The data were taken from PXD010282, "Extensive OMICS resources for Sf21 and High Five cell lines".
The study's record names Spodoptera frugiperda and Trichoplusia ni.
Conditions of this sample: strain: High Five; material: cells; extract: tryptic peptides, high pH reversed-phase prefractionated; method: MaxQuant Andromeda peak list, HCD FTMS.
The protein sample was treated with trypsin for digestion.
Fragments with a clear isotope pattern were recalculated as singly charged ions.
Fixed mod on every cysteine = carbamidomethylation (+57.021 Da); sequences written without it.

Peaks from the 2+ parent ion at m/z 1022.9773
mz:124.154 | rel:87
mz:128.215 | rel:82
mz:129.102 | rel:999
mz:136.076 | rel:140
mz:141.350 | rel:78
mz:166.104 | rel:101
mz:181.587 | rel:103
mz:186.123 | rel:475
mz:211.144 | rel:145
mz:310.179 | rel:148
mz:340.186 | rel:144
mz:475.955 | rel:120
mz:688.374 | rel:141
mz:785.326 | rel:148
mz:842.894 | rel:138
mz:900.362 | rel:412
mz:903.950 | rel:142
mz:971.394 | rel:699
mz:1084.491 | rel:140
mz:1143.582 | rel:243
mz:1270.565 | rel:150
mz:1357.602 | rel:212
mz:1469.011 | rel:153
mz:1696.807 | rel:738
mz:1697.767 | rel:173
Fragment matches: 129.102 (y1-H2O); 1696.807 (y15); 971.394 (y9); 900.362 (y8); 1357.602 (y12); 1270.565 (y11); 785.326 (y7); 310.179 (y2); 340.186 (internal PLE); 903.950 (y16-H2O++); 688.374 (b6); 136.076 (imm(Y)); 1084.491 (y10)
Top hit: YGKPLESWIADDTSGDYK
Certainty: fairly confident, 90%
Modified residues: none
Molecular formula: C92H133N21O32
Error: -1.2 ppm
Explained intensity: 69%